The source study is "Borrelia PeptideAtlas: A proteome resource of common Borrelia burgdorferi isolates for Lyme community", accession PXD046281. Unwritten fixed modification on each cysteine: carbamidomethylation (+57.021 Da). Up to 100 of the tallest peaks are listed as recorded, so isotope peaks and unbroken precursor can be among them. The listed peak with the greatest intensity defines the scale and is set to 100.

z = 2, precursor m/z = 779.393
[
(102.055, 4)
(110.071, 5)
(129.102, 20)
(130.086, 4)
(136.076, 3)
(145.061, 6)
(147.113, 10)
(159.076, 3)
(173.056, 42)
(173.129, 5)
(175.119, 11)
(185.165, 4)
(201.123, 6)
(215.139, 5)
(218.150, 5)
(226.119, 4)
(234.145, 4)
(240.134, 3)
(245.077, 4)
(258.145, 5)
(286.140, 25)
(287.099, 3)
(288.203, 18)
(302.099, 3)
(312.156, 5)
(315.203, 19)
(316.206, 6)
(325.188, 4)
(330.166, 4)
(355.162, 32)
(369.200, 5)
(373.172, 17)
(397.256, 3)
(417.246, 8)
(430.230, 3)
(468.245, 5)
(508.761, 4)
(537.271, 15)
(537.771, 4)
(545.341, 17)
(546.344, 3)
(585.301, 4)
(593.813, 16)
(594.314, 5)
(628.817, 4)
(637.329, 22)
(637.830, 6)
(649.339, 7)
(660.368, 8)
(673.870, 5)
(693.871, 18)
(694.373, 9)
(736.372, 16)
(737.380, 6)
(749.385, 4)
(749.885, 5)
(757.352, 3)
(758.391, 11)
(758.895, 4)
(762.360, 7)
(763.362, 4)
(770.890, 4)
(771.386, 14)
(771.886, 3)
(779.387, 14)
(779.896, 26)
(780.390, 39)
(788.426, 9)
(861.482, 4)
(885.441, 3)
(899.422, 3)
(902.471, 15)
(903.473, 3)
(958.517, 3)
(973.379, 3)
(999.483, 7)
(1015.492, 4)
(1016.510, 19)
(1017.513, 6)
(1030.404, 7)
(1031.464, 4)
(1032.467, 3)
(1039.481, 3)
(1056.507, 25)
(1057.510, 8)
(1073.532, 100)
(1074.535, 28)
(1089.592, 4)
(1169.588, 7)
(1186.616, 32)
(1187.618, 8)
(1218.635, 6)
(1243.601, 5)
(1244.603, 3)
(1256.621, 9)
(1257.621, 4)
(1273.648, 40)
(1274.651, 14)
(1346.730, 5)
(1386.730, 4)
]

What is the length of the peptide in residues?
It has 13 residues.

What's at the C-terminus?
Arginine, i.e. R.

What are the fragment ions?
y1 175.12; y2 288.20; y3 417.25; y4 545.34; y5 660.37; y6 788.43; y7 902.47; y8 1016.51; y8^2+ 508.76; y9 1073.53; y9^2+ 537.27; y10 1186.62; y10^2+ 593.81; y11 1273.65; y11^2+ 637.33; y12 1386.73; y12^2+ 693.87; y7-NH3 885.44; y8-NH3 999.48; y9-NH3 1056.51; y10-NH3 1169.59; y10-NH3^2+ 585.30; y11-NH3 1256.62; y11-NH3^2+ 628.82; precursor-NH3^2+ 770.89; precursor^2+ 779.39; internal LS-CO 173.13; internal LS 201.12; internal KE-H2O 240.13; internal KE 258.15; internal DKE-H2O 355.16; internal DKE 373.17; imm. E 102.06; y9^2+ isotope 537.77; y4 isotope 546.34; y10^2+ isotope 594.31; y11^2+ isotope 637.83; y12^2+ isotope 694.37; y7 isotope 903.47; y8 isotope 1017.51; y9-NH3 isotope 1057.51; y9 isotope 1074.54; y10 isotope 1187.62; y11-NH3 isotope 1257.62; y11 isotope 1274.65

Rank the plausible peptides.
[+42.0106]-ELSLGNNQDKELR (90%)

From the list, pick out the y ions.
y1, y2, y3, y4, y5, y6, y7, y8, y9, y10, y11 and y12.

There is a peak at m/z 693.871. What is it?
m/z: 693.871 | Ion: y12^2+ | Description: the last 12 residues (LSLGNNQDKELR), charge 2+

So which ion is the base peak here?
mz=1073.532; ion=y9; description=the last 9 residues (GNNQDKELR), charge 1+